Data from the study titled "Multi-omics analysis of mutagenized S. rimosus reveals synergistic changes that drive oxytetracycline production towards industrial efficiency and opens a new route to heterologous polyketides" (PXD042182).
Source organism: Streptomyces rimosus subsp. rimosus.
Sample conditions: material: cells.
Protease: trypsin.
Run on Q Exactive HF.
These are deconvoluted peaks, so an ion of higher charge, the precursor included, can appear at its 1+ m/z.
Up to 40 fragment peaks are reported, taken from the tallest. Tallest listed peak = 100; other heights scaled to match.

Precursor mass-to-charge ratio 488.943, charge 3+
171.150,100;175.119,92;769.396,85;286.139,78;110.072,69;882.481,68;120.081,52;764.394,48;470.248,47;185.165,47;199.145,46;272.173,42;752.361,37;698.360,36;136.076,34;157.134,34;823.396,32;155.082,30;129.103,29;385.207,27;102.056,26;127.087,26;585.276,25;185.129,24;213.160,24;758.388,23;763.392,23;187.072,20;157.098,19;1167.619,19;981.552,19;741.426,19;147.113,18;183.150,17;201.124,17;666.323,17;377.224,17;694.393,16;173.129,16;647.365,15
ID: VVVGEVIALDHSAR
Match confidence: 99%
Chemical formula: C64H109N19O20 | Bond coverage: 9 of 13 | Organism: Streptomyces rimosus | Neutral mass: 1463.807 Da | Residues whose order the peaks leave open: G4-E5, H11-A13
Peak annotations:
171.150,100 [a2];175.119,92 [y1];769.396,85 [y7];286.139,78 [internal VGE];110.072,69 [imm H];882.481,68 [y8];120.081,52 [none];764.394,48 [none];470.248,47 [y4];185.165,47 [internal VI-CO];199.145,46 [b2];272.173,42 [none];752.361,37 [none];698.360,36 [y6];136.076,34 [none];157.134,34 [internal IA-CO];823.396,32 [none];155.082,30 [none];129.103,29 [internal VG-CO];385.207,27 [internal VVGE];102.056,26 [imm E];127.087,26 [none];585.276,25 [y5];185.129,24 [internal IA];213.160,24 [internal VI];758.388,23 [none];763.392,23 [none];187.072,20 [internal GE];157.098,19 [internal VG];1167.619,19 [y11];981.552,19 [y9];741.426,19 [none];147.113,18 [none];183.150,17 [none];201.124,17 [none];666.323,17 [none];377.224,17 [none];694.393,16 [none];173.129,16 [none];647.365,15 [none]